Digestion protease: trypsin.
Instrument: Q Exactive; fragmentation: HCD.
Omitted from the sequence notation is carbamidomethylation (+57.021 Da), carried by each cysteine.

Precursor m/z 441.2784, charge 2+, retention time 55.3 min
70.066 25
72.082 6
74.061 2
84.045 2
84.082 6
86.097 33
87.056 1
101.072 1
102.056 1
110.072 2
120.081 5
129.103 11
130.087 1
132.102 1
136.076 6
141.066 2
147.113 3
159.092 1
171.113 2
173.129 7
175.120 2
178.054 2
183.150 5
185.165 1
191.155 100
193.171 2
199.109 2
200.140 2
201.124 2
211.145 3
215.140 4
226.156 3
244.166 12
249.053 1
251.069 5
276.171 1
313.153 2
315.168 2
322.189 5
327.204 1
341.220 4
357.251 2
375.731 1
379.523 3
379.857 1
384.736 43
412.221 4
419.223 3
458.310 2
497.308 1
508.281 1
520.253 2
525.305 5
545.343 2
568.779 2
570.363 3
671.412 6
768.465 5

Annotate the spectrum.
Imm-P = 70.066 | Imm-V = 72.082 | Imm-T = 74.061 | Imm-K-NH3 = 84.082 | Imm-L/I = 86.097 | Imm-N = 87.056 | y1-H2O = 129.103 | y1-NH3 = 130.087 | y1 = 147.113 | b2 = 215.140 | y2-H2O = 226.156 | y2 = 244.166 | internal TPN = 313.153 | internal NVI = 327.204 | y3 = 357.251 | y7-H2O^2 = 375.731 | y7^2 = 384.736 | internal TPNV = 412.221 | a5 = 497.308 | b5-NH3 = 508.281 | b5 = 525.305 | y5 = 570.363 | y7 = 768.465

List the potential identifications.
LTPNVIPK, 99%

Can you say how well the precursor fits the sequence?
Theoretical m/z 441.2764; mass error +4.6 ppm.

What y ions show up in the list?
y1, y2, y3, y5 and y7.

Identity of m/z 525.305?
That peak, m/z 525.305, is b5: the first 5 residues (LTPNV), charge 1+.